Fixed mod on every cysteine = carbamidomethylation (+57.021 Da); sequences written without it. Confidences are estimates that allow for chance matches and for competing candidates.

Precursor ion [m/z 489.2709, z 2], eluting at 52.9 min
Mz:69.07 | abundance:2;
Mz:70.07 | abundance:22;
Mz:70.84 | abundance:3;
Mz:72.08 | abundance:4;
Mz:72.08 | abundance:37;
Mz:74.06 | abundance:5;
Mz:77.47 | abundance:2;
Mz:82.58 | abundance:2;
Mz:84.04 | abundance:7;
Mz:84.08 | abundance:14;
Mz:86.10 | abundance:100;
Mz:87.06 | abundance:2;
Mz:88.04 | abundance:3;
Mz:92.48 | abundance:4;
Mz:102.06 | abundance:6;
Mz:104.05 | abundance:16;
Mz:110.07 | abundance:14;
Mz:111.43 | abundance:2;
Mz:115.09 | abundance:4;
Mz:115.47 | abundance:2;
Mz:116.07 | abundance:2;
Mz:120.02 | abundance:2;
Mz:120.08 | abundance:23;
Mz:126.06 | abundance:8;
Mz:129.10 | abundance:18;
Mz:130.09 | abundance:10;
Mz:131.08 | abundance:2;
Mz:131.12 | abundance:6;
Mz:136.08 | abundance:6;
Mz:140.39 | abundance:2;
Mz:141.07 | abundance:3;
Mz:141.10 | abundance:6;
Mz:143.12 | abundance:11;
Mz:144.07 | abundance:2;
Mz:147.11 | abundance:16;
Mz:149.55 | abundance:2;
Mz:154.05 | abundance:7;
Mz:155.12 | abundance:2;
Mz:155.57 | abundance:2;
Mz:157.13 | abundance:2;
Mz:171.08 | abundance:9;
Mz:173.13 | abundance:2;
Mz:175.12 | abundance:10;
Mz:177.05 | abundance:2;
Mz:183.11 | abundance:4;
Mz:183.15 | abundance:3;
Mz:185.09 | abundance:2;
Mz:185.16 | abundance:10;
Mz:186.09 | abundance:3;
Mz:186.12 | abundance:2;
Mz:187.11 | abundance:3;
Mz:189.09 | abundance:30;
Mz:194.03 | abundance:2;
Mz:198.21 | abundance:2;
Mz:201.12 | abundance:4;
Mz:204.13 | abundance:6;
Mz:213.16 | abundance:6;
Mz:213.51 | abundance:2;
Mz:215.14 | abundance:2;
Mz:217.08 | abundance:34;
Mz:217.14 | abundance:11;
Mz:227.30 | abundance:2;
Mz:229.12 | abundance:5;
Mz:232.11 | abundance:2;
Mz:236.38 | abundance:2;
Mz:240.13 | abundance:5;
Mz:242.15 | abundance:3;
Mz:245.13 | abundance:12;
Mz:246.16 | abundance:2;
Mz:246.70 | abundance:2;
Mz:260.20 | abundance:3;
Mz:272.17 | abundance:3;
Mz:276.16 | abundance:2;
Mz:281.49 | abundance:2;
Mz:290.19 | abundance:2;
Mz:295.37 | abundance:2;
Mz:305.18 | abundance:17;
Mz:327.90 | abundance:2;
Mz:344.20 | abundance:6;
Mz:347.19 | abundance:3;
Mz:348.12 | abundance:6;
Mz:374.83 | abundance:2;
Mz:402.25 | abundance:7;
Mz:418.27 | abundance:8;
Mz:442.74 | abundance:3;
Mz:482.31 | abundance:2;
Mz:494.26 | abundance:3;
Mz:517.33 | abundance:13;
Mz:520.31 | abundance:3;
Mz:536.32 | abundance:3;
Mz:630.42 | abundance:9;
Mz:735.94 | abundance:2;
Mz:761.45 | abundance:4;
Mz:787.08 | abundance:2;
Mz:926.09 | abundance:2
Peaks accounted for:
m/z 147.11: y1+
m/z 204.13: y2+
m/z 305.18: y3+
m/z 418.27: y4+
m/z 517.33: y5+
m/z 630.42: y6+
m/z 761.45: y7+
m/z 217.08: b2+
m/z 348.12: b3+
m/z 129.10: y1-H2O+
m/z 130.09: y1-NH3+
m/z 186.12: y2-H2O+
m/z 187.11: y2-NH3+
m/z 201.12: y4-NH3++
m/z 189.09: a2+
m/z 185.16: internal IV-CO
m/z 213.16: internal IV
m/z 215.14: internal IT
m/z 217.14: internal MI-CO
m/z 245.13: internal MI
m/z 344.20: internal MIV
m/z 72.08: imm V
m/z 74.06: imm T
m/z 84.04: imm E-H2O
m/z 84.08: imm K-NH3
m/z 86.10: imm L/I
m/z 102.06: imm E
m/z 104.05: imm M
Suggested sequence: SEMIVITGK
Estimated probability: 99%
Intensity explained: 60%
Cleavages seen: 7 of 8
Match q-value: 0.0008
Termini: one end was not made by the enzyme

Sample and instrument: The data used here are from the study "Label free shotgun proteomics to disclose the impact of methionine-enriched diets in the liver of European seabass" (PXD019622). Source species: Dicentrarchus labrax. Cleaved with trypsin. MS used: Q Exactive.